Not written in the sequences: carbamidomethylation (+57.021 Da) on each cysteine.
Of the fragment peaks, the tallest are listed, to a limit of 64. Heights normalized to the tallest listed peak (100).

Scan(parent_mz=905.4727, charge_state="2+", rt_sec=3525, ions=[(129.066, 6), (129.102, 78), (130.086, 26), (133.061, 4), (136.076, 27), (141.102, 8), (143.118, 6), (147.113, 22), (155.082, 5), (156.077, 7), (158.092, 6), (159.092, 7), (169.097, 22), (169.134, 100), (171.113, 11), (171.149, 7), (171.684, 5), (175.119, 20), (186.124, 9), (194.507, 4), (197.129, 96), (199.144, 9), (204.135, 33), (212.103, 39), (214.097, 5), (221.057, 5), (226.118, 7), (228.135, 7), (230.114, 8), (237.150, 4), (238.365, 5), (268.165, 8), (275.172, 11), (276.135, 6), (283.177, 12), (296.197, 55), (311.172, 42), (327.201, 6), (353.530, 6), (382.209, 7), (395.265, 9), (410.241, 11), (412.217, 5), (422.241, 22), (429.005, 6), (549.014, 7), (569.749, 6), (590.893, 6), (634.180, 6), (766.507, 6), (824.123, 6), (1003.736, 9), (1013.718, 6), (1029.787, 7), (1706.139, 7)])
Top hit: (carb)-APVVVQFSNGGAAFFAGK
Conf.: 35%
Observed mass: 1808.931 Da
Matched peaks:
y1-H2O 129.102
int. PVV 296.197
b3 311.172
b2 212.103
y2 204.135
y1-NH3 130.086
y4 422.241
y1 147.113
a3 283.177
b4 410.241
y3 275.172
int. PVVV 395.265
y2-H2O 186.124
int. FAG 276.135
int. VVQ 327.201

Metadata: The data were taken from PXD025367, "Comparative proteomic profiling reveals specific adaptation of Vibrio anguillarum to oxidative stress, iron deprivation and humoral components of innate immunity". Species sampled: Vibrio anguillarum. Protein cleavage by trypsin. The spectra come from Q Exactive, and fragmentation was by HCD.